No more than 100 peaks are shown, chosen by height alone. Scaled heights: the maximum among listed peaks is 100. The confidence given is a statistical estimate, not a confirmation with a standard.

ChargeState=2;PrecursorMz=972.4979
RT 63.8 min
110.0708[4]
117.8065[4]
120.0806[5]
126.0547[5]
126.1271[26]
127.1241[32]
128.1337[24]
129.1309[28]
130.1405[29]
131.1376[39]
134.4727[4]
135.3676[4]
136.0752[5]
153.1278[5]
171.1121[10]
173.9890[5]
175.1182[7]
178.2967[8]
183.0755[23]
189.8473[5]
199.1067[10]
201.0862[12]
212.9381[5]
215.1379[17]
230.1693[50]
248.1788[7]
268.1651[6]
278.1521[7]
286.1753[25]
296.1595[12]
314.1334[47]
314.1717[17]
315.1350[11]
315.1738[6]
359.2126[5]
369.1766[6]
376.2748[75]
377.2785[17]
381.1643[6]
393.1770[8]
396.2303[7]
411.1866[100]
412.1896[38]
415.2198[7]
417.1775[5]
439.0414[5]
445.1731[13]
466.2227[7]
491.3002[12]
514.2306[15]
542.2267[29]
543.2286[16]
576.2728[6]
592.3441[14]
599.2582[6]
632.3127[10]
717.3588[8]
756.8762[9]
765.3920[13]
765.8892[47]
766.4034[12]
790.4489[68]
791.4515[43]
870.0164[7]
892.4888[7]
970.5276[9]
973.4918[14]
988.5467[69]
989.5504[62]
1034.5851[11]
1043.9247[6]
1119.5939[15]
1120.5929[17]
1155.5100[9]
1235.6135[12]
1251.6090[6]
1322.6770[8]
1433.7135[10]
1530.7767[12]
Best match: (ac)-SALTPPTDMPTPTTDK(tmt)
Confidence in the match: secure, 99%
Alternatives: none
Modified residues: acetylation on the N-terminus and a TMT 6/10/11-plex tag on K16 | Calculated mass: 1942.9760 Da | Error: +2.7 ppm | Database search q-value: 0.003 | Precursor neutral mass: 1942.981 Da
Labelled peaks:
  126.1271 reporter ion
  127.1241 reporter ion
  128.1337 reporter ion
  129.1309 reporter ion
  130.1405 reporter ion
  131.1376 reporter ion
  183.0755 b2-H2O
  201.0862 b2
  230.1693 cleaved tag
  286.1753 a3
  296.1595 b3-H2O
  314.1334 internal PTD
  314.1717 b3
  315.1350 internal PTD M+1
  315.1738 b3 M+1
  376.2748 y1
  377.2785 y1 M+1
  411.1866 internal PPTD
  412.1896 internal PPTD M+1
  415.2198 b4
  445.1731 internal PTDM
  491.3002 y2
  542.2267 internal PPTDM
  543.2286 internal PPTDM M+1
  592.3441 y3
  756.8762 y12-NH3²⁺
  765.3920 y12²⁺
  790.4489 y5
  791.4515 y5 M+1
  970.5276 y7-H2O
  988.5467 y7
  989.5504 y7 M+1
  1119.5939 y8
  1120.5929 y8 M+1
  1251.6090 b12

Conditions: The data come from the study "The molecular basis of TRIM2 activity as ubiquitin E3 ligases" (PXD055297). Species listed for the study: Homo sapiens and Mus musculus. Recorded for this sample: method: TMT isobaric labelling, high pH reversed-phase fractionation, nanoLC-MS/MS DDA; fraction: fraction 7. Digestion enzyme: trypsin. Fragmentation: HCD.